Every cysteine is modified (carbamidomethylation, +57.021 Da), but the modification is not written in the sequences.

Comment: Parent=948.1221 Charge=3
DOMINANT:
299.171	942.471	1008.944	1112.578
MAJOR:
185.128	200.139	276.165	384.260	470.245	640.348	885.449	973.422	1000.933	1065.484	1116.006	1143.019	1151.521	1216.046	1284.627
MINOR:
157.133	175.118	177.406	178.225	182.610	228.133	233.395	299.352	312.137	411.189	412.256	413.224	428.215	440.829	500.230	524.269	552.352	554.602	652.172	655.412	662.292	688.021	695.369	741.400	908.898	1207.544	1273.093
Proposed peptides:
1) LANLEATLAETDSNDGDGLGGSTGLGHTR, 99%
Mods: none; Precursor error: +2.4 ppm; Share of listed intensity explained: 78%; Organism: Mycolicibacterium smegmatis
Fragment assignments:
ion	m/z
a2	157.133
y1	175.118
b2	185.128
internal NL-CO	200.139
internal NL	228.133
y2	276.165
b3	299.171
a4	384.260
b4	412.256
y3	413.224
internal ANLE	428.215
y4	470.245
b5-NH3	524.269
y6	640.348
b7-H2O	695.369
y7	741.400
y9	885.449
y19++	908.898
y10	942.471
y20++	973.422
y21++	1008.944
y22++	1065.484
y12	1112.578
y23++	1116.006
y24-NH3++	1143.019
y24++	1151.521
y25-NH3++	1207.544
y25++	1216.046
y14	1284.627

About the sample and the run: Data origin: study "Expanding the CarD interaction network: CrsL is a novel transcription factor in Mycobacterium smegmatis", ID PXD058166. The sample under study is from Mycolicibacterium smegmatis. Sample details: material: cells; genotype: CarD-FLAG; treatment: anhydrotetracycline induction; dose: 1 ng/mL anhydrotetracycline; time: exponential phase (6 h); medium: Middlebrook 7H9 with 0.2% glycerol and 0.05% Tween 80; extract: anti-FLAG immunoprecipitation eluate. The peptides result from digestion with trypsin. MS/MS on Orbitrap Fusion Lumos, fragmentation by HCD.